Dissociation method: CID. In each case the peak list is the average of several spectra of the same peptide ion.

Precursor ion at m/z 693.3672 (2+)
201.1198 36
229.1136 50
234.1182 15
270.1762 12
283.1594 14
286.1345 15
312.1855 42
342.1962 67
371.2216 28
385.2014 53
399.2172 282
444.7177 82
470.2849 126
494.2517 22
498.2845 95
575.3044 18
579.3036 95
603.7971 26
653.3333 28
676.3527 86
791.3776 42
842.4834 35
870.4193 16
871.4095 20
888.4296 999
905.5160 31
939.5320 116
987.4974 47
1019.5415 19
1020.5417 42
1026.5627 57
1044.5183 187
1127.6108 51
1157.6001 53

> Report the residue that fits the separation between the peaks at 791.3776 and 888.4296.
With a residue mass of 97.0528, proline (P) matches the gap of 97.0520.

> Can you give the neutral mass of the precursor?
By the relation M = (m/z − 1.00728) × 2, M is 1384.720 Da.

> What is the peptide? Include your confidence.
#1 DILGVPDTSLEAR: 99%

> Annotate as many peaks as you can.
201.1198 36 a2
229.1136 50 b2
234.1182 15 unassigned
270.1762 12 int. LGV
283.1594 14 unassigned
286.1345 15 unassigned
312.1855 42 unassigned
342.1962 67 b3
371.2216 28 a4
385.2014 53 unassigned
399.2172 282 b4
444.7177 82 y8^2
470.2849 126 a5
494.2517 22 y9^2
498.2845 95 b5
575.3044 18 y5
579.3036 95 y11^2
603.7971 26 unassigned
653.3333 28 unassigned
676.3527 86 y6
791.3776 42 y7
842.4834 35 unassigned
870.4193 16 y8-18
871.4095 20 y8-17
888.4296 999 y8
905.5160 31 unassigned
939.5320 116 unassigned
987.4974 47 y9
1019.5415 19 unassigned
1020.5417 42 unassigned
1026.5627 57 unassigned
1044.5183 187 y10
1127.6108 51 unassigned
1157.6001 53 y11

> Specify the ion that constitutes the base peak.
m/z: 888.4296 | Ion: y8 | Description: the last 8 residues (PDTSLEAR), charge 1+

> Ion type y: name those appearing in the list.
y5, y6, y7, y8, y9, y10 and y11.

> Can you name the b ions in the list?
b2, b3, b4 and b5.